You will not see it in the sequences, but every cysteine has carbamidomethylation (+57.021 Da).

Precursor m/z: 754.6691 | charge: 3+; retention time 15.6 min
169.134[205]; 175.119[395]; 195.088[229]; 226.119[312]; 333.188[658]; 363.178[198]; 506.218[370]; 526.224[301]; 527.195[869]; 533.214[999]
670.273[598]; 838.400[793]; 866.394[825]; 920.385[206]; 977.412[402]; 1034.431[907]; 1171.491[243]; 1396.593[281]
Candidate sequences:
1) RTCDHPVPQHGGPSCAGDASR [0.90]
Backbone bonds with an ion: 9 of 20 | Source protein: Complement factor properdin (CFP, F6SP74) | Neutral mass: 2260.985 Da | Order not fixed by the main ion series: R1-D4, P6-V7, P8-Q9, P13-D18, A19-S20
Annotated peaks: 533.214 [b4+], 1034.431 [y11+], 866.394 [b7+], 838.400 [a7+], 333.188 [y3+], 670.273 [b5+], 977.412 [y10+], 175.119 [y1+], 226.119 [internal-PQ], 1396.593 [y14+], 1171.491 [y12+], 195.088 [internal-HG], 920.385 [y9+], 363.178 [internal-PQH]

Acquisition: The sample analysed here came from Equus caballus. The sample: material: synovial fluid; health: healthy; collection: post mortem, abattoir; extract: ProteoMiner low-abundance protein enrichment, on-bead tryptic digest. Enzymatic digestion was performed using trypsin. Tandem mass spectra were obtained on Q Exactive.